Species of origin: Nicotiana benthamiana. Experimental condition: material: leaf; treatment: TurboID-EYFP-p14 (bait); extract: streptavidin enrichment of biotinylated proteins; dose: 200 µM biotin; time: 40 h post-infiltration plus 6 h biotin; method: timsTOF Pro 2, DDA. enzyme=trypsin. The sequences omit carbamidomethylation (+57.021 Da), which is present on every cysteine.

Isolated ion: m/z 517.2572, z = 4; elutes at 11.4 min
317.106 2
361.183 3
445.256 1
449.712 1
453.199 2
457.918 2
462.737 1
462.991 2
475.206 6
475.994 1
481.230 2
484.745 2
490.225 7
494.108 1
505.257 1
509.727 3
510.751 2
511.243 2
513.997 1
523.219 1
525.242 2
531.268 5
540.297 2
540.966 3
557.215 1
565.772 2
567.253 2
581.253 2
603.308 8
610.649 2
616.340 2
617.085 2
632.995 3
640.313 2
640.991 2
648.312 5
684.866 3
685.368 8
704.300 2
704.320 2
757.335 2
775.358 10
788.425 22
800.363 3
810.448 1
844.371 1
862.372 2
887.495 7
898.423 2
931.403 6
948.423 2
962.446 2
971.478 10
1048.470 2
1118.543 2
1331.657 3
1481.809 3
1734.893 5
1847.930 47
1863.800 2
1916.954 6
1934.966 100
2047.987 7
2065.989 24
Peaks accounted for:
361.183  y3 +GER
490.225  y4 +E
603.308  y5 +L
788.425  y7 +GK
887.495  y8 +V
616.340  y12^2
684.866  y13^2 +H
1481.809  y14 +I
540.297  y15^3 +H
1847.930  y18 +GGD
462.737  y18^4
1934.966  y19 +S
1916.954  y19-18
581.253  b12-18^2
462.991  y18^4 iso1
Potential peptides:
- MSGGDHIHSGTVVGKLEGER, probability 0.99
Modified residues: none | Formula: C85H140N28O30S | Error: -0.7 ppm | Share of listed intensity explained: 58% | Bond coverage: 11 of 19 | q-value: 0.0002